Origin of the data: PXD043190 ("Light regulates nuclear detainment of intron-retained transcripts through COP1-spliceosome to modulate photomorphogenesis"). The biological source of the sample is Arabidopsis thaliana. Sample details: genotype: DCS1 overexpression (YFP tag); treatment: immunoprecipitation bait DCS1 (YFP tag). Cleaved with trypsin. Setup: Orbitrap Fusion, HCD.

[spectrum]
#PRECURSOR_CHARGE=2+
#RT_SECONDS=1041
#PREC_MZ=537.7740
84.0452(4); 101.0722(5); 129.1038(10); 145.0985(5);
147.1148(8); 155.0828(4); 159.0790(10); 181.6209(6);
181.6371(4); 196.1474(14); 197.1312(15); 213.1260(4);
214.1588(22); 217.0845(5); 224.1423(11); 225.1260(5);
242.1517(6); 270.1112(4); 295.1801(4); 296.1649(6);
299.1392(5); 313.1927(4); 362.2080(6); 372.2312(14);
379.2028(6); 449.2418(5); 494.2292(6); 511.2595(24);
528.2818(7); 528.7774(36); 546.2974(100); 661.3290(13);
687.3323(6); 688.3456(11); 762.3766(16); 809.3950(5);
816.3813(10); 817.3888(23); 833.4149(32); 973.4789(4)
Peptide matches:
#1 QLATDPSNTK [0.99]
Error: -1.7 ppm
Bond coverage: 7 of 9
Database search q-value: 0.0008
Residues the ladder does not order: Q1-L2, N8-T9
Fragment assignments: y1 = 147.1148, y3 = 362.2080, y4 = 449.2418, y5 = 546.2974, y6 = 661.3290, y7 = 762.3766, y8 = 833.4149, b2 = 242.1517, b3 = 313.1927, y1-H2O = 129.1038, y5-H2O = 528.2818, y8-NH3 = 816.3813, b2-H2O = 224.1423, b2-NH3 = 225.1260, b3-H2O = 295.1801, b3-NH3 = 296.1649, b5-H2O = 511.2595, b8-H2O = 809.3950, a1 = 101.0722, a2 = 214.1588, p-H2O(2+) = 528.7774, int(TD) = 217.0845, int(PSN) = 299.1392, immonium Q-NH3 = 84.0452